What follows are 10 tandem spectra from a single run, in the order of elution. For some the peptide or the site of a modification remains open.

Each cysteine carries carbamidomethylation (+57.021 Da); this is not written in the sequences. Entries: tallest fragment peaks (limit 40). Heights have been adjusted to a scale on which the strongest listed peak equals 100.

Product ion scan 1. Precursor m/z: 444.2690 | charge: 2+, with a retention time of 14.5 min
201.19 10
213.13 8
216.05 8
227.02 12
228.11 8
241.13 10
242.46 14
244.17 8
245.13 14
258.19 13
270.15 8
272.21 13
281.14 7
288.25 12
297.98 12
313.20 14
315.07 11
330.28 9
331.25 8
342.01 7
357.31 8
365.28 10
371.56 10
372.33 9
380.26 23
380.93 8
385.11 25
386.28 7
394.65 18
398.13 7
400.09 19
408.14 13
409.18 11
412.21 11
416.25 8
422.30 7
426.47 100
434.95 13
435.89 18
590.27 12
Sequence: none found
Measured neutral mass: 886.523 Da

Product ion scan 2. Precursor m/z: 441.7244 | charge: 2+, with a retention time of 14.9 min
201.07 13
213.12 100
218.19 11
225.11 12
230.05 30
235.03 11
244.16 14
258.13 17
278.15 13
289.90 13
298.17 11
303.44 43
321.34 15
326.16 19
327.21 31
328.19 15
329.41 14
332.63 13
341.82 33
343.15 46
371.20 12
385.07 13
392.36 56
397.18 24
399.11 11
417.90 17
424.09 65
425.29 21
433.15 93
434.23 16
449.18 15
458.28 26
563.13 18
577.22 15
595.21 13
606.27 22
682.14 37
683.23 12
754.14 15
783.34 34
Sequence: VTSHHSSK (more likely than not, 75%)
Measured neutral mass: 881.434 Da
What each peak is: 201.07 -> b2 | 213.12 -> b4^2 | 230.05 -> y4^2 | 298.17 -> y5^2 | 321.34 -> y3 | 341.82 -> y6^2 | 392.36 -> y7^2 | 433.15 -> precursor-H2O^2 | 458.28 -> y4 | 595.21 -> y5 | 682.14 -> y6 | 683.23 -> y6 iso1 | 783.34 -> y7

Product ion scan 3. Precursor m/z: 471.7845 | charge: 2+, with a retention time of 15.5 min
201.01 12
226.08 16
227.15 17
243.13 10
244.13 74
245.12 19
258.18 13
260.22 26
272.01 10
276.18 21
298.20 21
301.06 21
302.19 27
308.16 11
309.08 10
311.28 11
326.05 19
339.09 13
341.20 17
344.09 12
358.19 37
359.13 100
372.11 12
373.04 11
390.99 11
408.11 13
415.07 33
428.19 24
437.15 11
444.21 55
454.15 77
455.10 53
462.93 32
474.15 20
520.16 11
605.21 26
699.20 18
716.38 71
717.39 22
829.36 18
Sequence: IINKTEPK (highly likely, 90%)
Chemical formula: C42H75N11O13
Backbone bonds with an ion: 5 of 7
Protein: Glycerol-3-phosphate acyltransferase (plsY, Q45064)
Protein positions: 182-189
Measured neutral mass: 941.554 Da
What each peak is: 226.08 -> y2-H2O | 227.15 -> b2 | 244.13 -> y2 | 341.20 -> b3 | 359.13 -> y6^2 | 415.07 -> y7^2 | 462.93 -> precursor-H2O^2 | 474.15 -> y4 | 716.38 -> y6 | 717.39 -> y6 iso1 | 829.36 -> y7

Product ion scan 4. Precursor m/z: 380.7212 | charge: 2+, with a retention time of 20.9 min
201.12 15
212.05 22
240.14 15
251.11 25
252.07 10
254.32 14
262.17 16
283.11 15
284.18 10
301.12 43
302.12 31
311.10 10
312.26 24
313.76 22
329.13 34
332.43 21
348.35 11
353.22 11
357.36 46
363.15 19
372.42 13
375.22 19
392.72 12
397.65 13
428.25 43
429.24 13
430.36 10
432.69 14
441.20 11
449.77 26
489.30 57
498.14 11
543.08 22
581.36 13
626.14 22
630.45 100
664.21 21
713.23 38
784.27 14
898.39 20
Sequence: not identified
Measured neutral mass: 759.428 Da

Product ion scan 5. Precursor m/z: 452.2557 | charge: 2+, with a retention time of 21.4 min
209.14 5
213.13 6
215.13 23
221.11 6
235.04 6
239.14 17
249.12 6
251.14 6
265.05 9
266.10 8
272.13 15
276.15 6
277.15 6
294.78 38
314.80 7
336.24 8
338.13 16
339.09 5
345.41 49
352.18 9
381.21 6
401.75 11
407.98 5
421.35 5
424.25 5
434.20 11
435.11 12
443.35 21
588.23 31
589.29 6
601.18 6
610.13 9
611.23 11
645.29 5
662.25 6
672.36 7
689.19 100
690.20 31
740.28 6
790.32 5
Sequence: TITHLYR (more likely than not, 75%)
Measured neutral mass: 902.497 Da
What each peak is: 215.13 -> b2 | 294.78 -> y4^2 | 336.24 -> y5-H2O^2 | 338.13 -> y2 | 345.41 -> y5^2 | 401.75 -> y6^2 | 434.20 -> y3-NH3 | 435.11 -> b4-H2O | 443.35 -> precursor-H2O^2 | 588.23 -> y4 | 589.29 -> y4 iso1 | 672.36 -> y5-NH3 | 689.19 -> y5 | 690.20 -> y5 iso1

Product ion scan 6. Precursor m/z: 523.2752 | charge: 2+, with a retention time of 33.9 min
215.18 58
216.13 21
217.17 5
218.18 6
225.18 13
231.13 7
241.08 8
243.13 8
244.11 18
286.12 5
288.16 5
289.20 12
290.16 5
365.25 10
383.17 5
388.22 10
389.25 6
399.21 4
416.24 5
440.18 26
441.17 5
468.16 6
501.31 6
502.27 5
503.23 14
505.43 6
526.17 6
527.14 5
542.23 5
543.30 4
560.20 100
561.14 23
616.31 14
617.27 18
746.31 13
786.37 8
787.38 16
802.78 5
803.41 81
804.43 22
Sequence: EIGWGSQIR (almost certain, 98%)
Chemical formula: C46H72N14O14
Backbone bonds with an ion: 6 of 8
Protein: Peptide chain release factor 2 (prfB, P28367)
Protein positions: 315-323
Measured neutral mass: 1044.536 Da
What each peak is: 215.18 -> a2 | 225.18 -> b2-H2O | 243.13 -> b2 | 288.16 -> y2 | 399.21 -> y3-NH3 | 416.24 -> y3 | 468.16 -> b4-H2O | 503.23 -> y4 | 542.23 -> y5-H2O | 560.20 -> y5 | 561.14 -> y5 iso1 | 746.31 -> y6 | 786.37 -> y7-NH3 | 803.41 -> y7 | 804.43 -> y7 iso1

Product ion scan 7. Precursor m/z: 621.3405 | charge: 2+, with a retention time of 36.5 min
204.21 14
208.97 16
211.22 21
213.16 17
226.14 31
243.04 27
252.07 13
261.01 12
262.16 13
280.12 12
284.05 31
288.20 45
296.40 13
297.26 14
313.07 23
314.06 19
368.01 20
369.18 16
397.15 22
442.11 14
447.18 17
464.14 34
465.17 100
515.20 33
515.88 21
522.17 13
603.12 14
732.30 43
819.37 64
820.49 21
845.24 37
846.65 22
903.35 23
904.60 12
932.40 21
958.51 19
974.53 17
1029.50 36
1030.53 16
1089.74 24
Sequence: VIPIGEETDLR (more likely than not, 70%)
Measured neutral mass: 1240.666 Da
What each peak is: 213.16 -> b2 | 288.20 -> y2 | 515.20 -> y9^2 | 819.37 -> y7 | 820.49 -> y7 iso1 | 932.40 -> y8 | 1029.50 -> y9 | 1030.53 -> y9 iso1

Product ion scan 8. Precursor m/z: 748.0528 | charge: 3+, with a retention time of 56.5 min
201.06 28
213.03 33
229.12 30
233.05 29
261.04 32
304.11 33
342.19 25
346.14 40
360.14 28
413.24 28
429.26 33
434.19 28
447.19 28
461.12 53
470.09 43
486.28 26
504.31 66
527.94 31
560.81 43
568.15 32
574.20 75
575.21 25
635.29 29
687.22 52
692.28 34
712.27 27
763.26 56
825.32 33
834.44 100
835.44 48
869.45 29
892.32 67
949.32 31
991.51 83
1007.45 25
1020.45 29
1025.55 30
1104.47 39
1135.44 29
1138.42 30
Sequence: NKPEQDIISILVEAEETGEK (almost certain, 99%)
Chemical formula: C96H160N24O37
Backbone bonds with an ion: 9 of 19
Protein: Putative cytochrome P450 YjiB (yjiB, O34374)
Protein positions: 204-223
Measured neutral mass: 2241.137 Da
What each peak is: 413.24 -> b7^2 | 434.19 -> y4 | 447.19 -> y8^2 | 692.28 -> y6 | 712.27 -> b6 | 763.26 -> y7 | 825.32 -> b7 | 892.32 -> y8 | 991.51 -> y9 | 1007.45 -> b9-H2O | 1025.55 -> b9 | 1104.47 -> y10 | 1138.42 -> b10

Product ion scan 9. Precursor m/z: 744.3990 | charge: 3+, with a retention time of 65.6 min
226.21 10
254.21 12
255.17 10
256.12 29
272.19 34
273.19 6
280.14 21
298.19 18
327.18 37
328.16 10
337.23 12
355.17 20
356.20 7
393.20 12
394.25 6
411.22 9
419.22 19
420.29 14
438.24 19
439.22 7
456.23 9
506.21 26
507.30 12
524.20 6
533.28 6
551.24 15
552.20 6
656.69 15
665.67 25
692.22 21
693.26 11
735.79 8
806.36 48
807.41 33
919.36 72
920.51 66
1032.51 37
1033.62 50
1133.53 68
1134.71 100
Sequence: unassigned
Measured neutral mass: 2230.175 Da

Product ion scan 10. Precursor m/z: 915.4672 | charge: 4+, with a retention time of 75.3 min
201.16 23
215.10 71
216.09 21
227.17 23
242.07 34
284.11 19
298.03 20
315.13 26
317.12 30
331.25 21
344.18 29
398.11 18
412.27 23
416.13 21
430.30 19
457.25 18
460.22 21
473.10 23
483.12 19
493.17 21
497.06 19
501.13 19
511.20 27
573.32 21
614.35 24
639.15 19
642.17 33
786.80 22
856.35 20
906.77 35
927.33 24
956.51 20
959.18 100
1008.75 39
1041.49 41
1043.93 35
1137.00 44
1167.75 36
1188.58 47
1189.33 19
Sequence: no peptide assigned
Measured neutral mass: 3657.840 Da

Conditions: The material is from Bacillus subtilis subsp. subtilis NCIB 3610 = ATCC 6051 = DSM 10. Conditions of this sample: strain: NCIB 3610; material: pellicle biofilm cells; time: 32 h. Digestion enzyme: trypsin. The data were collected using HCD fragmentation. MS2 resolution: low (0.5 m/z tolerance).